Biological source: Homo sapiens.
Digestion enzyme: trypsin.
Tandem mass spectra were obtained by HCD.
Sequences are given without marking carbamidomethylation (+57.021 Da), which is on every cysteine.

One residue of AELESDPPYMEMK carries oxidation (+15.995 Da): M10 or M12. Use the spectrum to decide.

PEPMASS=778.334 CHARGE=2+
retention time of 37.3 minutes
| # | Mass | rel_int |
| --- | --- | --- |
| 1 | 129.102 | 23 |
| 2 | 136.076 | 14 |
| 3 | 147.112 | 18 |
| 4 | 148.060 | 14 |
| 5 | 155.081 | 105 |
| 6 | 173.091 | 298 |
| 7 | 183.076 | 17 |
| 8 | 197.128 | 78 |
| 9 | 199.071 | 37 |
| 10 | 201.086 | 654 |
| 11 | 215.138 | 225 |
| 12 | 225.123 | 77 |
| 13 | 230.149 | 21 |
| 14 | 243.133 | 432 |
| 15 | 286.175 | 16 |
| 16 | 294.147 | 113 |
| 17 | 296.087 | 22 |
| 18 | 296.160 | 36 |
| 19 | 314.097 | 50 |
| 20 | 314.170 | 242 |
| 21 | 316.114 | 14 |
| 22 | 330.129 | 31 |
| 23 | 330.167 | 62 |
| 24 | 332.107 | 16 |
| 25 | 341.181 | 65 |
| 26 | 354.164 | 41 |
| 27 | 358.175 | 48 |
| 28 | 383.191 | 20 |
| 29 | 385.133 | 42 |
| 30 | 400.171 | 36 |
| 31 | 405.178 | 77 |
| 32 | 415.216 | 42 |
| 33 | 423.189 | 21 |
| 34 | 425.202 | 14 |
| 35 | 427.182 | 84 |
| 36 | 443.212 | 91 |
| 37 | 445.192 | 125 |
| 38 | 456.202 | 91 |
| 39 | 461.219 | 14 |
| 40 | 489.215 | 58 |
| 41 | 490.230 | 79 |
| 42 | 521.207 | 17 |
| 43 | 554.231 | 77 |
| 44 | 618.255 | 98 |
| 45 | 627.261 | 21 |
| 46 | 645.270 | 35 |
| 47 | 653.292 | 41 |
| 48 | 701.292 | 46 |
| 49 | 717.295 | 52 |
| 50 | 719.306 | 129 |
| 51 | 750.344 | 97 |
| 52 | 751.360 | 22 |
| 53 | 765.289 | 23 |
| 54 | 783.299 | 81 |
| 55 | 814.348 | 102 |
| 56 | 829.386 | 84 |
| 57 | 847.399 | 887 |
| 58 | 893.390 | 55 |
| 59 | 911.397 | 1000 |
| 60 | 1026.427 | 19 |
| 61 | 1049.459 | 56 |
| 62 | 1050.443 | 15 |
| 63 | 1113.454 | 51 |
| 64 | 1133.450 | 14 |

The site turns out to be M12: AELESDPPYMEM(+15.99)K. When tested against y2 at 294.147 and y3 at 423.189, the placement at M12 holds and the placement at M10 does not.

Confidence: 0.99
Ion assignments: 911.397 -> y7, 847.399 -> y7-64, 201.086 -> b2, 243.133 -> EL internal, 173.091 -> a2, 314.170 -> b3, 215.138 -> EL-28 internal, 445.192 -> LESD internal, 294.147 -> y2, 814.348 -> y6, 618.255 -> PPYME internal, 750.344 -> y6-64, 456.202 -> y7^2+, 443.212 -> b4, 490.230 -> y4-64, 554.231 -> y4, 405.178 -> y3-18, 225.123 -> EL-18 internal, 330.167 -> LES internal, 489.215 -> PPYM internal, 1049.459 -> y9-64, 893.390 -> y7-18, 717.295 -> y5, 1113.454 -> y9, 314.097 -> ESD-18 internal, 358.175 -> PPY internal, 415.216 -> a4, 653.292 -> y5-64, 296.160 -> b3-18, 645.270 -> b6, 765.289 -> PPYMEM(+15.99) internal, 129.102 -> y1-18, 627.261 -> b6-18, 230.149 -> y2-64, 423.189 -> y3, 1026.427 -> y8, 147.112 -> y1, 183.076 -> b2-18, 521.207 -> PYME internal, 332.107 -> ESD internal, 286.175 -> a3, 425.202 -> b4-18, 136.076 -> Y immonium